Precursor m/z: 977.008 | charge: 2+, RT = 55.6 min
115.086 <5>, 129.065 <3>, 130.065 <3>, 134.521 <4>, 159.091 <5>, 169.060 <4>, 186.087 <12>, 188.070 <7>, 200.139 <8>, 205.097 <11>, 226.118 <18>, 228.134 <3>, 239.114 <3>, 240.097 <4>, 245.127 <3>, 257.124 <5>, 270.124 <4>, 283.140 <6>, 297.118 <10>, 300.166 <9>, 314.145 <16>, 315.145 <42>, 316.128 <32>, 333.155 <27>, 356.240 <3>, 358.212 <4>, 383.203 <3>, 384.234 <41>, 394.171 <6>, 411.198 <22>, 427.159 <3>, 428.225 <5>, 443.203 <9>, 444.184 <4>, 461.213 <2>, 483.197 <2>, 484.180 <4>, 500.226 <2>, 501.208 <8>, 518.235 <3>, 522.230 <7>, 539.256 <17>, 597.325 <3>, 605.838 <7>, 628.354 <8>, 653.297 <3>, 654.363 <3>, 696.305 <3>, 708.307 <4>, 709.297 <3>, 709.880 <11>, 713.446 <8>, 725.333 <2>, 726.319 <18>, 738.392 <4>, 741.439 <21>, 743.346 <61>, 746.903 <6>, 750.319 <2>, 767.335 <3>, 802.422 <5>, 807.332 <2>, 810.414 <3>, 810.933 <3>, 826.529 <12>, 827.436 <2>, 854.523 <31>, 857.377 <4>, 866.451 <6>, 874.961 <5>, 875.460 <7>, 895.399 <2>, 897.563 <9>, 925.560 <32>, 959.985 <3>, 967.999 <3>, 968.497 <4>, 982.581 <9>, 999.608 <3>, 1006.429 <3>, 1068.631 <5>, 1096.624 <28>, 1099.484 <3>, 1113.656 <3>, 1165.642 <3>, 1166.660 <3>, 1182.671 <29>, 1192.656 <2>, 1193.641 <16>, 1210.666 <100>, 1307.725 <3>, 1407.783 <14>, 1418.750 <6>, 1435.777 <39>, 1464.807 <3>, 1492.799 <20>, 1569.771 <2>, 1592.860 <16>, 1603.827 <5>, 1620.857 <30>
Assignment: NLRPFLLAGNNPQGQQW (50%); else NLRPFLIAGNNPQGQQW (50%)
These differ only by I and L, which have the same mass.
Observed mass: 1952.001 Da
Ions assigned (top candidate): {"int(AG)": 129.065, "imm. W": 159.091, "int(QG)": 186.087, "a2+": 200.139, "y1+": 205.097, "int(PQ)": 226.118, "b2+": 228.134, "int(PF)": 245.127, "int(QQ)": 257.124, "int(PQG)": 283.140, "int(QGQ)": 314.145, "y2-H2O+": 315.145, "y2-NH3+": 316.128, "y2+": 333.155, "a3+": 356.240, "int(PFL)": 358.212, "b3+": 384.234, "int(PQGQ)": 411.198, "y3-H2O+": 443.203, "y3-NH3+": 444.184, "y3+": 461.213, "y4-H2O+": 500.226, "y4-NH3+": 501.208, "y4+": 518.235, "int(PQGQQ)": 539.256, "b11-NH3++": 597.325, "b11++": 605.838, "b5+": 628.354, "b12++": 654.363, "b13-NH3++": 709.880, "a6+": 713.446, "y6-NH3+": 726.319, "b14-NH3++": 738.392, "b6+": 741.439, "y6+": 743.346, "b14++": 746.903, "b15-NH3++": 802.422, "b15++": 810.933, "a7+": 826.529, "b7+": 854.523, "b16-NH3++": 866.451, "b16++": 874.961, "b16++ iso1": 875.460, "a8+": 897.563, "b8+": 925.560, "prec-H2O++": 967.999, "prec-NH3++": 968.497, "b9+": 982.581, "a10+": 1068.631, "b10+": 1096.624, "y10+": 1099.484, "a11+": 1182.671, "b11-H2O+": 1192.656, "b11-NH3+": 1193.641, "b11+": 1210.666, "b12+": 1307.725, "a13+": 1407.783, "b13-NH3+": 1418.750, "b13+": 1435.777, "a14+": 1464.807, "b14+": 1492.799, "y14+": 1569.771, "a15+": 1592.860, "b15-NH3+": 1603.827, "b15+": 1620.857}

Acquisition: Sample details: organism: Brassica napus; material: rapeseed protein isolate; extract: alkaline extraction, acid precipitation, soluble at pH 7.2, ultrafiltration 3 kDa. Protease for the digest: trypsin. Instrument and fragmentation method: Orbitrap Exploris 480, HCD.